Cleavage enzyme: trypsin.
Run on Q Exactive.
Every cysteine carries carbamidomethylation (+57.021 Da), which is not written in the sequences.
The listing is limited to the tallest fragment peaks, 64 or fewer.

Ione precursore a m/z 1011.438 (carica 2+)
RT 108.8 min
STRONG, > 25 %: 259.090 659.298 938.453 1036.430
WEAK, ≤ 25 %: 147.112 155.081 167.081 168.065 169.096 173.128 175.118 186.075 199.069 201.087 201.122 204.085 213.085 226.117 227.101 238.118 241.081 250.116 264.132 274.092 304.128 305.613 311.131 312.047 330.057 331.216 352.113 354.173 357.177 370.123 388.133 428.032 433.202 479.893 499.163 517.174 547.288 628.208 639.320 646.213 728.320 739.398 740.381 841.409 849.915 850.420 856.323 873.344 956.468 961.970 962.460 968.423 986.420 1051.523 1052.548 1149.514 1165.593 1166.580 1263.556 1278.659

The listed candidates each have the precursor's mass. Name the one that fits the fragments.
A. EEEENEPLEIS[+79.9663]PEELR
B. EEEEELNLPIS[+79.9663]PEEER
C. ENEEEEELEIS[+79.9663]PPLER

Option B. Count of matched b and y ions: 4 for A, 12 for B and 1 for C.

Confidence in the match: confident, 99%
Assignments: 175.118 [y1], 227.101 [int(PE)], 241.081 [b2-18], 259.090 [b2], 357.177 [int(ELN)], 370.123 [b3-18], 388.133 [b3], 433.202 [y3], 499.163 [b4-18], 517.174 [b4], 628.208 [b5-18], 646.213 [b5], 659.298 [y5], 728.320 [y6-98], 856.323 [b7-17], 873.344 [b7], 938.453 [y8-98], 968.423 [b8-18], 986.420 [b8], 1036.430 [y8], 1149.514 [y9], 1263.556 [y10], 1278.659 [y11-98]